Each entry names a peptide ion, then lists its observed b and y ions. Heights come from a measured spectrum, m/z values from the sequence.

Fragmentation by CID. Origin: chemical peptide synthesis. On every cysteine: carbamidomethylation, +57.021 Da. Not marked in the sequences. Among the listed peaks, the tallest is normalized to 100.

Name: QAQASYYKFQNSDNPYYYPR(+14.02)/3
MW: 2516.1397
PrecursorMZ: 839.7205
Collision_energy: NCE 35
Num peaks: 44
286.187 13 y2
328.162 5 b3
399.199 4 b4
436.719 33 y6++
449.251 42 y3
486.231 2 b5
493.740 10 y7++
594.770 4 y9++
608.293 1 b10++
612.314 32 y4
649.294 3 b6
651.791 6 y10++
665.315 3 b11++
708.831 4 b12++
715.820 5 y11++
766.344 14 b13++
775.377 18 y5
789.355 13 y12++
812.357 7 b7
823.366 21 b14++
853.402 19 y13++
871.892 2 b15++
872.430 100 y6
934.934 45 y14++
940.452 2 b8
953.424 5 b16++
986.473 43 y7
1016.465 44 y15++
1034.955 15 b17++
1059.981 68 y16++
1087.521 8 b9
1095.500 66 y17++
1101.500 16 y8
1116.487 8 b18++
1159.529 78 y18++
1165.013 2 b19++
1188.532 13 y9
1195.048 5 y19++
1215.579 3 b10
1302.575 12 y10
1430.634 2 y11
1531.681 2 b13
1577.702 2 y12
1645.724 2 b14

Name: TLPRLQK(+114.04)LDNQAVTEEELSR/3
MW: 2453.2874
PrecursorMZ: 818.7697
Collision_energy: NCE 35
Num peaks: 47
262.151 4 y2
312.192 1 b3
317.164 1 y5++
355.221 2 b6++
375.235 8 y3
432.209 1 y7++
468.293 7 b4
476.290 3 b7++
481.743 3 y8++
504.278 9 y4
517.262 1 y9++
532.832 3 b8++
581.377 7 b5
590.346 15 b9++
633.320 26 y5
638.312 8 y11++
647.367 8 b10++
695.826 7 y12++
709.436 26 b6
711.397 31 b11++
746.915 22 b12++
752.368 15 y13++
762.363 34 y6
796.449 66 b13++
846.973 12 b14++
863.411 100 y7
873.437 8 y14++
911.495 13 b15++
937.466 6 y15++
951.573 10 b7
962.479 71 y8
976.016 11 b16++
994.008 6 y16++
1033.516 53 y9
1040.537 7 b17++
1064.657 9 b8
1072.059 3 y17++
1097.079 14 b18++
1120.585 59 y18++
1140.595 9 b19++
1161.575 11 y10
1177.127 2 y19++
1179.684 13 b9
1275.618 10 y11
1293.727 4 b10
1390.645 7 y12
1503.729 2 y13

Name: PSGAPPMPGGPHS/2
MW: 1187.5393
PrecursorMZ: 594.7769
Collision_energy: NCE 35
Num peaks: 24
185.092 2 b2
242.114 9 b3
243.109 1 y2
313.151 29 b4
390.179 6 y8++
410.203 5 b5
438.705 26 y9++
454.204 2 y5
474.224 1 y10++
502.735 4 y11++
507.256 2 b6
542.256 27 b12++
546.251 3 y12++
551.257 26 y6
638.297 16 b7
682.298 3 y7
735.349 2 b8
779.350 10 y8
792.371 2 b9
876.403 100 y9
947.440 2 y10
1004.462 6 y11
1083.504 2 b12
1091.494 2 y12

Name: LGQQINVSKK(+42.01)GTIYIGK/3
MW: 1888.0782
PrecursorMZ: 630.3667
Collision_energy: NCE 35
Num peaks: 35
204.134 4 y2
240.644 2 y4++
297.186 1 y5++
299.171 8 b3
317.218 12 y3
347.710 4 y6++
376.221 3 y7++
427.230 14 b4
461.274 8 y8++
480.282 18 y4
525.321 13 y9++
540.314 25 b5
568.837 41 y10++
569.833 17 b10++
593.366 16 y5
598.343 25 b11++
618.372 100 y11++
648.867 10 b12++
654.357 7 b6
675.393 47 y12++
694.413 21 y6
705.409 5 b13++
731.935 55 y13++
751.435 24 y7
753.425 11 b7
786.941 42 b14++
795.964 61 y14++
840.457 10 b8
843.483 12 b15++
859.994 19 y15++
871.994 26 b16++
888.504 50 y16++
921.540 12 y8
968.552 10 b9
1049.635 1 y9

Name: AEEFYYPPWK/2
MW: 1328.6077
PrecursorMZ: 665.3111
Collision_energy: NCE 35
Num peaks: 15
201.087 4 b2
330.130 7 b3
430.245 4 y3
477.198 8 b4
527.298 100 y4
565.271 10 y8++
629.793 3 y9++
640.261 19 b5
690.361 31 y5
803.325 67 b6
853.424 29 y6
900.377 3 b7
1000.493 20 y7
1129.535 13 y8
1183.510 11 b9

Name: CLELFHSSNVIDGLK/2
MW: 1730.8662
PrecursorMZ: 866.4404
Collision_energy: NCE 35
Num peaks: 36
274.122 4 b2
317.218 23 y3
403.165 32 b3
432.245 10 y4
487.724 3 b8++
516.249 12 b4
535.285 6 y10++
544.745 2 b9++
545.329 12 y5
594.279 7 b10++
608.820 2 y11++
644.398 4 y6
650.821 6 b11++
663.317 11 b5
665.362 7 y12++
708.335 2 b12++
729.883 19 y13++
736.846 7 b13++
758.441 9 y7
786.425 9 y14++
793.388 4 b14++
800.376 39 b6
845.473 29 y8
887.408 9 b7
932.505 86 y9
974.440 4 b8
1069.564 100 y10
1088.483 6 b9
1187.551 19 b10
1216.632 60 y11
1300.635 16 b11
1329.716 19 y12
1415.662 42 b12
1458.759 9 y13
1472.684 4 b13
1585.768 11 b14

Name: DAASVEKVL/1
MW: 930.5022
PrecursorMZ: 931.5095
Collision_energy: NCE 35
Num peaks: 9
359.265 2 y3
444.209 3 b5
488.308 3 y4
573.251 9 b6
674.408 2 y6
701.346 11 b7
745.445 2 y7
800.415 100 b8
816.483 7 y8

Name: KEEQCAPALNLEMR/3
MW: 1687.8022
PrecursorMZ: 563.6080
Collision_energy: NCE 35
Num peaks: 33
175.119 9 y1
258.145 6 b2
306.159 15 y2
331.668 9 y5++
338.142 13 b5++
373.661 28 b6++
387.187 4 b3
388.210 15 y6++
422.187 19 b7++
423.729 2 y7++
435.202 55 y3
457.705 26 b8++
472.255 100 y8++
507.774 30 y9++
514.247 85 b9++
515.246 21 b4
548.286 53 y4
571.269 13 b10++
587.789 6 y10++
627.811 83 b11++
651.818 2 y11++
662.329 72 y5
675.277 21 b5
692.332 23 b12++
716.340 60 y12++
746.314 68 b6
757.853 13 b13++
775.413 23 y6
780.861 26 y13++
846.450 11 y7
914.404 23 b8
943.503 47 y8
1027.488 9 b9

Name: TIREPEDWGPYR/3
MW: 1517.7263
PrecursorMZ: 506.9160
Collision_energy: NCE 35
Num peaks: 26
175.119 2 y1
215.139 8 b2
218.121 6 y3++
246.632 6 y4++
299.171 1 b5++
338.182 5 y2
339.672 19 y5++
363.693 16 b6++
371.240 6 b3
397.185 10 y6++
421.206 22 b7++
435.235 50 y3
461.706 1 y7++
492.257 100 y4
500.283 14 b4
514.246 10 b8++
542.757 22 b9++
652.805 63 y10++
672.815 2 b11++
678.336 22 y5
709.347 2 y11++
726.378 17 b6
793.363 13 y6
841.405 25 b7
1027.484 3 b8
1084.506 2 b9

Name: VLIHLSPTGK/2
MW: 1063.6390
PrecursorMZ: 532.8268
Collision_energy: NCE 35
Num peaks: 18
204.134 3 y2
213.160 18 b2
245.137 1 y5++
305.182 3 y3
326.244 3 b3
370.208 60 y7++
402.235 15 y4
426.751 100 y8++
463.303 22 b4
483.293 20 y9++
489.267 41 y5
576.387 25 b5
602.351 51 y6
663.419 12 b6
739.410 63 y7
852.494 30 y8
861.519 7 b8
918.541 5 b9

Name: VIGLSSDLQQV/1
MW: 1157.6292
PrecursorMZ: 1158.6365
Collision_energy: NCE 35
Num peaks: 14
374.203 3 y3
383.265 2 b4
470.297 3 b5
487.287 3 y4
602.314 3 y5
672.356 26 b7
689.346 7 y6
776.378 14 y7
785.440 32 b8
889.463 5 y8
913.499 70 b9
946.484 46 y9
1041.557 100 b10
1059.568 3 y10

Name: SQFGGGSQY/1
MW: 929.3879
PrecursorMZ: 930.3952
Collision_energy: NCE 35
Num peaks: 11
310.140 3 y2
397.172 2 y3
454.193 2 y4
477.209 3 b5
511.215 7 y5
534.231 19 b6
568.236 34 y6
621.263 15 b7
715.305 100 y7
749.321 44 b8
843.363 1 y8

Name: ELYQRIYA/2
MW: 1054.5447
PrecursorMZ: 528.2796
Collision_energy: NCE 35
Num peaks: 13
243.134 9 b2
253.118 79 y2
366.202 4 y3
402.224 12 b6++
406.197 4 b3
407.216 24 y6++
463.758 1 y7++
483.756 100 b7++
522.303 26 y4
650.362 16 y5
690.357 4 b5
803.441 57 b6
813.425 29 y6

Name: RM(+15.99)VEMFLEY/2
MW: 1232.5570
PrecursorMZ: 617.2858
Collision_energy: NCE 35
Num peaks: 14
182.081 4 y1
311.124 7 y2
403.212 1 b3
405.685 3 b6++
424.208 4 y3
462.228 21 b7++
526.749 100 b8++
532.255 3 b4
571.276 4 y4
663.295 8 b5
702.317 2 y5
810.364 17 b6
923.448 29 b7
1052.490 22 b8